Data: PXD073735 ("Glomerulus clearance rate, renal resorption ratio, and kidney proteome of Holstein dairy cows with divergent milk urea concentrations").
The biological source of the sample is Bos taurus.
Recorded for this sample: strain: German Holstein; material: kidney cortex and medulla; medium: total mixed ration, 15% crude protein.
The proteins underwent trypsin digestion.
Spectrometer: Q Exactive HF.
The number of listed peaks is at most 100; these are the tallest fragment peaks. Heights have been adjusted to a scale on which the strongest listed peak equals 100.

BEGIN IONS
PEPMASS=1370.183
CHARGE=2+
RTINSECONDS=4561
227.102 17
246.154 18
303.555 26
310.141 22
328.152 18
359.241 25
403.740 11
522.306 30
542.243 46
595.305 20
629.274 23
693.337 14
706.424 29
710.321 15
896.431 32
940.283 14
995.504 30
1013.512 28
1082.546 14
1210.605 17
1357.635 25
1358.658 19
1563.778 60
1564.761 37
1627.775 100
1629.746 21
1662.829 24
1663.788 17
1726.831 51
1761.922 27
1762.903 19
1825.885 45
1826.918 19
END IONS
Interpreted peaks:
PE internal 227.102
y2 246.154
PET-H2O internal 310.141
PET internal 328.152
y3 359.241
y4 522.306
PETVD internal 542.243
b6-H2O 595.305
PETVDS internal 629.274
y6 706.424
b7-H2O 710.321
b9-H2O 896.431
y9 995.504
b10 1013.512
y10 1082.546
y11 1210.605
y12 1357.635
y15-CH4SO 1563.778
y15 1627.775
y16 1726.831
y17 1825.885
Likeliest peptide: VSPETVDSVVVGNVM[Oxidation]QSSSDAIYLAR
ID confidence: very likely
PTMs: oxidation on M15 | Share of listed intensity explained: 73% | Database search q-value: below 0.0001 | Protein: 3-ketoacyl-CoA thiolase, mitochondrial (ACAA2, Q3T0R7)